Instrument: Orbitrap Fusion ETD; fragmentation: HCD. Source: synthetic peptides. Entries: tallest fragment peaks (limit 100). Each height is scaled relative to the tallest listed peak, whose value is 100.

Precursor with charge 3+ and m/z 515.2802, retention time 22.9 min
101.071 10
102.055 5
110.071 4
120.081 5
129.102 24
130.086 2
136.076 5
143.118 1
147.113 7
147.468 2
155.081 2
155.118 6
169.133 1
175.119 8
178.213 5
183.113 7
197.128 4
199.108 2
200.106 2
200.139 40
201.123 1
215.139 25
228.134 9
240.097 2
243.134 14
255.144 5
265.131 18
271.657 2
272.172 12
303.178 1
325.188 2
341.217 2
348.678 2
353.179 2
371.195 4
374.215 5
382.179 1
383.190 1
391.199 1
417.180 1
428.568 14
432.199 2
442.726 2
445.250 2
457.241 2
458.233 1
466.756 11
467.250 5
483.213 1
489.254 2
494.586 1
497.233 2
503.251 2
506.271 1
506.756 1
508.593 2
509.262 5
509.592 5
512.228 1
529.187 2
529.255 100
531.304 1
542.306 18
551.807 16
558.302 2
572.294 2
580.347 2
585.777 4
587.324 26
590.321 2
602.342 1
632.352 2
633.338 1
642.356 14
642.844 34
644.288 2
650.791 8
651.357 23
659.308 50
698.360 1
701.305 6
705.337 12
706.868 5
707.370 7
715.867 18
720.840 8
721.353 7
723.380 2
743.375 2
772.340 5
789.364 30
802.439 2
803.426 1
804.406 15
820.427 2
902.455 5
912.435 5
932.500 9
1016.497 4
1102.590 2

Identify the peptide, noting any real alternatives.
LEQAGIKVM(+31.99)PAAQR [high, 90%]

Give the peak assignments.
101.071 = Q immonium; 102.055 = E immonium; 175.119 = y1; 215.139 = a2; 243.134 = b2; 271.657 = y5(2+); 303.178 = y2; 353.179 = y6(2+); 371.195 = b3; 374.215 = y3; 391.199 = KVM(+31.99) internal; 445.250 = y4; 458.233 = y8-NH3(2+); 466.756 = y8(2+); 467.250 = y8(2+) 13C; 542.306 = y5; 551.807 = y10(2+); 587.324 = y11(2+); 642.844 = y12-NH3(2+); 651.357 = y12(2+); 705.337 = y6; 706.868 = y13-H2O(2+); 707.370 = y13-NH3(2+); 715.867 = y13(2+); 804.406 = y7; 932.500 = y8; 1102.590 = y10